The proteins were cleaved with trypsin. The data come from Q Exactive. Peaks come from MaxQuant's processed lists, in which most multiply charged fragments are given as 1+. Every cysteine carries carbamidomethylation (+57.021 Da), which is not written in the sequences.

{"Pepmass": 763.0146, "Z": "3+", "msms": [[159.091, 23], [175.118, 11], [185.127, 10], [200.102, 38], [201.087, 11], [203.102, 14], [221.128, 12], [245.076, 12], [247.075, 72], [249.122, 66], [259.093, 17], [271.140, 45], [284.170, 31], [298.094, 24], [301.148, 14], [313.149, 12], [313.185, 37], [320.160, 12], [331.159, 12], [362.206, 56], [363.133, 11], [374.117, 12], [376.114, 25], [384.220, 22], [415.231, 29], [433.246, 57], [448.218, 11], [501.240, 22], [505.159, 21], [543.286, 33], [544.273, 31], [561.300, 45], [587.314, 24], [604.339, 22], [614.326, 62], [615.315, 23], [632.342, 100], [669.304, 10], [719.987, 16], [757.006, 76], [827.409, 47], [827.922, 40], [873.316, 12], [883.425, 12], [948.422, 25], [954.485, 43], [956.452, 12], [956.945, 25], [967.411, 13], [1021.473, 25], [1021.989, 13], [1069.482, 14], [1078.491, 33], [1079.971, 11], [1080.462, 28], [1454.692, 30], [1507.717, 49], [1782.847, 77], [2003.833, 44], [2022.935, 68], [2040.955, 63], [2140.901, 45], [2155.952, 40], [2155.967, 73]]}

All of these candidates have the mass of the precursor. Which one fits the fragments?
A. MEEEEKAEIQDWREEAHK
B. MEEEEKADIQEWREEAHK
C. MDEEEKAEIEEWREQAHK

C fits best. b and y ions matched to peaks: 5 for A, 5 for B and 14 for C.

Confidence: 99%
Peaks accounted for:
159.091	imm(W)
200.102	int. QA
201.087	int. AE
245.076	int. DE
247.075	b2
259.093	int. EE
284.170	y2
374.117	int. DEE
376.114	b3
505.159	b4
757.006	prec-H2O+++
827.409	y13++
883.425	y14-NH3++
954.485	y7
956.452	y15++
1069.482	y17-H2O++
1078.491	y17++
1454.692	y11
1507.717	y12-H2O
1782.847	y14
2003.833	b16
2022.935	y16-H2O
2040.955	y16
2140.901	b17
2155.967	y17